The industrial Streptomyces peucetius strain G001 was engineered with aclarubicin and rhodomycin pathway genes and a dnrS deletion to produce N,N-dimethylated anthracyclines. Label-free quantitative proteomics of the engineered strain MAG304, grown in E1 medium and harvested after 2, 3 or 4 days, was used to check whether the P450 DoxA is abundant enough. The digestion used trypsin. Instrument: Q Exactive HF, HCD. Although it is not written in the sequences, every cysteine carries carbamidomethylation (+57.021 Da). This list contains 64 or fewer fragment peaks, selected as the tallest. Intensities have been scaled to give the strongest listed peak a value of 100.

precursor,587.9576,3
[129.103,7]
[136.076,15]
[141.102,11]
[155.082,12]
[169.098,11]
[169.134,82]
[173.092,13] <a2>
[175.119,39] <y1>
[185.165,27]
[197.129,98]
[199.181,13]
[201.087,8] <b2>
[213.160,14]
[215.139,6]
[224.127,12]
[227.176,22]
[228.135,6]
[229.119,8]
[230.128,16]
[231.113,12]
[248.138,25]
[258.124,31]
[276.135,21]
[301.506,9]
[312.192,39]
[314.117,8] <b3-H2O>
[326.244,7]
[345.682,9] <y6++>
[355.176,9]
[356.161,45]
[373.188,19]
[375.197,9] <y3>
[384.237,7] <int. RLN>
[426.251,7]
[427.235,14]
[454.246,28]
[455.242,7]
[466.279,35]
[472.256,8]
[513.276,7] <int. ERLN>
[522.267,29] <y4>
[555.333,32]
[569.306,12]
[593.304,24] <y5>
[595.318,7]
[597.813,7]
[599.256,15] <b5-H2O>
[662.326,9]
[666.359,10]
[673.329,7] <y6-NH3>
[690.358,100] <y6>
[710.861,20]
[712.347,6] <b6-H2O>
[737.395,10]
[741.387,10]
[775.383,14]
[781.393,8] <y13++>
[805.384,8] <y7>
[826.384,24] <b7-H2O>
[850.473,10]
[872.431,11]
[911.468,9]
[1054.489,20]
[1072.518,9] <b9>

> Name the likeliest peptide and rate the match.
EAMERLNIDPAFAER - very high, 99%

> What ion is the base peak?
At m/z 690.358 the ion is y6, which denotes the last 6 residues (PAFAER), charge 1+.

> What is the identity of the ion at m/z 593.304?
m/z 593.304 corresponds to y5, i.e. the last 5 residues (AFAER), charge 1+.

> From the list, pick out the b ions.
b2 and b9.